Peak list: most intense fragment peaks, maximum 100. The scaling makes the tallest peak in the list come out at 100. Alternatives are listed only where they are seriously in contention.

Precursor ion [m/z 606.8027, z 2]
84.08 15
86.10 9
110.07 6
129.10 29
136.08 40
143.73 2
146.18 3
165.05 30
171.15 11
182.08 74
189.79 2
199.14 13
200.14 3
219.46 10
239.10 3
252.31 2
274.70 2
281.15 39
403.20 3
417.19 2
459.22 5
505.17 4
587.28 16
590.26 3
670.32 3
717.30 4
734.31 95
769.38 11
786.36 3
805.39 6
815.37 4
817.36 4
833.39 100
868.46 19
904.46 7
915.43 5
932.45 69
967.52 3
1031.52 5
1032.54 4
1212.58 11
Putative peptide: KTNDQM[Oxidation]VVVY
Certainty: 0.99
Other possibilities: none close
Modified residues: oxidation on M6; Formula: C52H85N13O18S; Calculated mass: 1211.5856 Da; Bonds covered: 6 of 9; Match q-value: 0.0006; Protein's organism: Homo sapiens; Measured neutral mass: 1211.591 Da; Order taken from the database: K1-D4
Fragment annotation: immonium K-NH3 (84.08); immonium Y (136.08); internal-VV-CO (171.15); y(1) (182.08); internal-VV (199.14); y(2) (281.15); b(7)²⁺ (417.19); b(4) (459.22); internal-NDQM[Oxidation] (505.17); b(5) (587.28); b(6)-NH3 (717.30); b(6) (734.31); b(7)-CH4SO (769.38); a(7) (805.39); b(7)-H2O (815.37); b(7) (833.39); b(8)-CH4SO (868.46); a(8) (904.46); b(8)-NH3 (915.43); b(8) (932.45); b(9)-CH4SO (967.52); b(9) (1031.52)

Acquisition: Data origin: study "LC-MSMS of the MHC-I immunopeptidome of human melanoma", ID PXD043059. Organism(s): Homo sapiens. Sample conditions: extract: MHC class I immunoprecipitated peptides. The peptides under study were measured in the absence of a protease digestion step. Mass spectrometer: orbitrap.